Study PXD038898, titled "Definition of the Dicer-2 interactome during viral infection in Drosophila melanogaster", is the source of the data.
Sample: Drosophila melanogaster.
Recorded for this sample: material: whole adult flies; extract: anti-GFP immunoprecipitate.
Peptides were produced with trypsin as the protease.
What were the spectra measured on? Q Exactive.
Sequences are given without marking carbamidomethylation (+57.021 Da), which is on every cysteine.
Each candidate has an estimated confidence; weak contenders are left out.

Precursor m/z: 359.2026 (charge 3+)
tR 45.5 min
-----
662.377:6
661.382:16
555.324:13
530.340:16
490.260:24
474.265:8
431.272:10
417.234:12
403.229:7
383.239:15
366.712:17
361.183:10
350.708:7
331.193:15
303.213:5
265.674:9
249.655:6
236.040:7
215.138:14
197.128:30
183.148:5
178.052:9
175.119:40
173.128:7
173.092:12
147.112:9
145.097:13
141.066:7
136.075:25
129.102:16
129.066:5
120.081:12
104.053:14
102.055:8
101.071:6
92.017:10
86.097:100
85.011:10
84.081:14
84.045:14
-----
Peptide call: ELTAMVQKR
Confidence: confident
Molecular formula: C45H82N14O14S
Mass error: +0.4 ppm
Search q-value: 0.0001
Neutral mass: 1074.586 Da
Residues whose order the peaks leave open: E1-L2
Labelled peaks: 84.05 -> E-H2O immonium, 84.08 -> K-NH3 immonium, 86.10 -> L/I immonium, 101.07 -> Q immonium, 102.06 -> a1, 104.05 -> M immonium, 145.10 -> int. TA-CO, 173.09 -> int. TA, 175.12 -> y1, 215.14 -> a2, 265.67 -> y4^2, 303.21 -> y2, 331.19 -> y5^2, 366.71 -> y6^2, 417.23 -> y7^2, 431.27 -> y3, 530.34 -> y4, 661.38 -> y5